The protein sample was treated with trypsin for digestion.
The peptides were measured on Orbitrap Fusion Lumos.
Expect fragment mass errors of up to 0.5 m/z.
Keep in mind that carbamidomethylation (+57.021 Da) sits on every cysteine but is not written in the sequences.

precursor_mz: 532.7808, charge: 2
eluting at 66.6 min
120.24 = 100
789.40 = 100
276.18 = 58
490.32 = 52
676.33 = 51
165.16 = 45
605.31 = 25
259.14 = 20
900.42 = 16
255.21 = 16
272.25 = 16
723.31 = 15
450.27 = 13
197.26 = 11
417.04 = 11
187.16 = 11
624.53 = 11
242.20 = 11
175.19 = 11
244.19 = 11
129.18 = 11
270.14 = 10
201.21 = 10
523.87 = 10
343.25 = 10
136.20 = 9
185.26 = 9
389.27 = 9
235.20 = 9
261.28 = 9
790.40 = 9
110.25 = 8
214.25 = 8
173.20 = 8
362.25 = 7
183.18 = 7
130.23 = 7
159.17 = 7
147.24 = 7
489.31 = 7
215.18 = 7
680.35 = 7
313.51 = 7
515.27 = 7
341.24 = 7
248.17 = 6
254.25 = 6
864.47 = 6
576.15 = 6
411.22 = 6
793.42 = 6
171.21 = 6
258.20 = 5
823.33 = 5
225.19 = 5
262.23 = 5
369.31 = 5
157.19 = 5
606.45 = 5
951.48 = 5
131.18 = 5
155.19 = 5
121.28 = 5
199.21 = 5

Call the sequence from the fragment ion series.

Converting the precursor at m/z 532.7808 (2+) to neutral mass gives 1063.547 Da.

y ladder, starting at 19.018 for water plus a proton, read from the C-terminus:
y1 175.19: +156.17 = R
y2 272.25: +97.06 = P
y3 343.25: +71.00 = A
y4 490.32: +147.07 = F
y5 605.31: +114.99 = D
y6 676.33: +71.02 = A
y7 789.40: +113.07 = L/I
Subtracting the last y ion from MH+: 275.15 = a mass that would fit C(+57.02) + D, or F + K/Q, or K/Q + M(+15.99)

b ladder (N-terminus first), start = proton (1.007):
b2 276.18: +275.17 = a mass that would fit C(+57.02) + D, or F + K/Q, or K/Q + M(+15.99)
b3 389.27: +113.09 = L/I
b? 793.42: +404.15 = a stretch that the mass alone does not identify
From the final b ion to the whole peptide (MH+ minus water): 253.12 = a mass that would fit P + R

Together the steps give <gap 275.17>LADFAPR, with each open stretch written as its mass. Mass does not tell L from I, so L stands for either.

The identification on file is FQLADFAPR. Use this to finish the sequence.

Gap 275.17 -> FQ (275.127)
Whole peptide: calculated 1063.545 Da, measured 1063.547.

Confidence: very high, 99%
Fragment assignments: 175.19 y(1) | 272.25 y(2) | 343.25 y(3) | 490.32 y(4) | 605.31 y(5) | 676.33 y(6) | 789.40 y(7) | 276.18 b(2) | 389.27 b(3) | 793.42 b(7) | 157.19 y(1)-H2O | 254.25 y(2)-H2O | 255.21 y(2)-NH3 | 900.42 y(8)-NH3 | 450.27 y(8)-H2O^2 | 258.20 b(2)-H2O | 259.14 b(2)-NH3 | 248.17 a(2) | 523.87 parent-H2O^2 | 606.45 y(5) M+1 | 790.40 y(7) M+1